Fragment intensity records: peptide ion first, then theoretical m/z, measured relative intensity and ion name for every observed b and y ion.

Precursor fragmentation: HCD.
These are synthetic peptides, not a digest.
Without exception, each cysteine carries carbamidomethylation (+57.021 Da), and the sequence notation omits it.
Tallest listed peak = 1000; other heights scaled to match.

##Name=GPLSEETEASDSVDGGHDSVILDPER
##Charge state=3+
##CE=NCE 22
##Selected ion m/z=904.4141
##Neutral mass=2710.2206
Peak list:
155.081:250 [b2]
268.166:250 [b3]
401.214:750 [y3]
899.416:1000 [y17^2+]
934.935:750 [y18^2+]
1049.980:750 [y20^2+]
1114.501:750 [y21^2+]
1156.014:500 [b23^2+]
1179.022:250 [y22^2+]
1222.538:750 [y23^2+]

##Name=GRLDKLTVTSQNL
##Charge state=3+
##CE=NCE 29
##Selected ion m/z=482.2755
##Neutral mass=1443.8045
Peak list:
132.102:960 [y1]
214.130:80 [b2]
246.145:400 [y2]
342.214:160 [b6^2+]
374.203:40 [y3]
392.737:340 [b7^2+]
442.272:360 [b8^2+]
492.795:500 [b9^2+]
536.311:940 [b10^2+]
570.336:280 [b5]
600.341:940 [b11^2+]
657.362:1000 [b12^2+]
683.420:300 [b6]
784.468:220 [b7]
883.536:280 [b8]
984.584:100 [b9]

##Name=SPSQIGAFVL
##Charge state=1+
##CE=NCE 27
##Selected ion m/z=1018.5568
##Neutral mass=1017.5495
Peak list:
185.092:100 [b2]
231.170:20 [y2]
272.124:40 [b3]
378.239:20 [y3]
400.183:890 [b4]
506.297:10 [y5]
513.267:1000 [b5]
570.288:260 [b6]
619.381:170 [y6]
641.325:700 [b7]
747.440:50 [y7]
788.394:910 [b8]
834.472:20 [y8]
887.462:740 [b9]
931.525:30 [y9]

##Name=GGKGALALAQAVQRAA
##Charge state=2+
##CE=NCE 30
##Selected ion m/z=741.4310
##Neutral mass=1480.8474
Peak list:
243.145:110 [b3]
300.167:150 [b4]
371.204:480 [b5]
445.252:90 [y4]
484.288:550 [b6]
555.325:470 [b7]
556.333:90 [y11^2+]
668.409:620 [b8]
684.410:180 [y14^2+]
739.446:220 [b9]
743.416:610 [y7]
814.453:960 [y8]
927.537:890 [y9]
998.574:1000 [y10]
1111.658:440 [y11]
1182.695:130 [y12]
1239.717:420 [y13]